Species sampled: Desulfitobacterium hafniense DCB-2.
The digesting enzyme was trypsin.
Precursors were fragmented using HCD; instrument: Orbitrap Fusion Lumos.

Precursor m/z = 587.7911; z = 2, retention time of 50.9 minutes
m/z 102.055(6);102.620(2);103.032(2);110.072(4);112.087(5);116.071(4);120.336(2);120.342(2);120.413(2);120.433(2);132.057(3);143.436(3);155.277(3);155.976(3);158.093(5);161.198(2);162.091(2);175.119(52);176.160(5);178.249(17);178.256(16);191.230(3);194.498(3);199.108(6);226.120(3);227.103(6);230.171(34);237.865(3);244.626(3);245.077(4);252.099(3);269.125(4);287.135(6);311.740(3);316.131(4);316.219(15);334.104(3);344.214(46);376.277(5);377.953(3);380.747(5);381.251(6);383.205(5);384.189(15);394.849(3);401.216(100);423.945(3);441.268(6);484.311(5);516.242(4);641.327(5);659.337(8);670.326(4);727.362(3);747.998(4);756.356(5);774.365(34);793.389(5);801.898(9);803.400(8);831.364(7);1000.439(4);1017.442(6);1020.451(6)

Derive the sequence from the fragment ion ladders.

The 2+ precursor at m/z 587.7911 corresponds to a neutral mass of 1173.568 Da.

y series (read from the C-terminus; start 19.018, water plus a proton):
y1 175.119: +156.101 = R
y3 401.216: +226.097 = maybe E + P; order not shown
y4 516.242: +115.026 = D
y6 831.364: +315.122 = maybe E + W; order not shown
Step from the last y ion to MH+: 343.21 = N with the terminal +229.16

Reading from the N-terminal end, the b series starts at a proton (1.007):
b1 344.214: +343.207 = N with the terminal +229.16
b2 441.268: +97.054 = P
b? 659.337: +218.069 = maybe A + M(+15.99), or M + S; order not shown
b? 774.365: +115.028 = D
The last b ion falls 382.20 short of MH+ minus water, which corresponds to a gap of unknown composition

Together the steps give (tmt)-NP[218.069]D[226.097]R, with each open stretch written as its mass.

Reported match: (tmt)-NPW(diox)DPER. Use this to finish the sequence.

- W(diox): calculated 218.069, observed 218.069
- PE: calculated 226.095, observed 226.097
Whole peptide: calculated 1173.562 Da, measured 1173.568.

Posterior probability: 90%
Peak assignments:
102.055: imm(E)
112.087: imm(R-NH3)
158.093: y(1)-NH3
175.119: y(1)
199.108: int PE-CO
227.103: int PE
230.171: whole tag
287.135: y(2)-NH3
316.131: int PW(diox)
316.219: a(1)
334.104: int W(diox)D
344.214: b(1)
383.205: y(3)-H2O
384.189: y(3)-NH3
401.216: y(3)
441.268: b(2)
516.242: y(4)
641.327: b(3)-H2O
659.337: b(3)
756.356: b(4)-H2O
774.365: b(4)
831.364: y(6)